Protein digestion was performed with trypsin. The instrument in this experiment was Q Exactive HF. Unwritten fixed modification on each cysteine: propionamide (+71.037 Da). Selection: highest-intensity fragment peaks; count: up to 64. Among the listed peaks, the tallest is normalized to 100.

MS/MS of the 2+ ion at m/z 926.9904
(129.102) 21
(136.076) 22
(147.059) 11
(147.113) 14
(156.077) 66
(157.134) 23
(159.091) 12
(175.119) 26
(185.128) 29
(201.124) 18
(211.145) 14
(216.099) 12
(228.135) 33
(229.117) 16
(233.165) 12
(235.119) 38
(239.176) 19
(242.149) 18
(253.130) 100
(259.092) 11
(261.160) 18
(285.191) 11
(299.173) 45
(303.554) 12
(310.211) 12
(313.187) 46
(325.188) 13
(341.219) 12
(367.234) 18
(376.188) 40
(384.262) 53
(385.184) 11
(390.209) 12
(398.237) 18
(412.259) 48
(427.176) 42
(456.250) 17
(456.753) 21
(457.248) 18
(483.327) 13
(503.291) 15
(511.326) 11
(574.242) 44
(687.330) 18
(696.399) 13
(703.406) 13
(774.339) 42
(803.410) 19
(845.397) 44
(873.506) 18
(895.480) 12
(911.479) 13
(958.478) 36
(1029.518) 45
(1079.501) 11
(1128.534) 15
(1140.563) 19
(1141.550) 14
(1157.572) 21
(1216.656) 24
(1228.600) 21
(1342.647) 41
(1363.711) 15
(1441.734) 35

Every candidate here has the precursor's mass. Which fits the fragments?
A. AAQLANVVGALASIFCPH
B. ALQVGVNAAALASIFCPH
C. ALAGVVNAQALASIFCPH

Pick C, ALAGVVNAQALASIFCPH. Matched b and y ion counts: 8 for A, 12 for B and 17 for C.

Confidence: firm
Annotation:
y1	156.077
a2	157.134
b2	185.128
internal SI	201.124
internal AGV	228.135
internal IF-CO	233.165
y2-H2O	235.119
internal LAG	242.149
y2	253.130
internal IF	261.160
a4	285.191
b4	313.187
internal LAGV	341.219
a5	384.262
internal NAQA	385.184
b5	412.259
y3	427.176
a6	483.327
b6	511.326
y4	574.242
y5	687.330
b8	696.399
y7	845.397
y8	958.478
y9	1029.518
y10-NH3	1140.563
y10	1157.572
y11	1228.600
y12	1342.647
y13	1441.734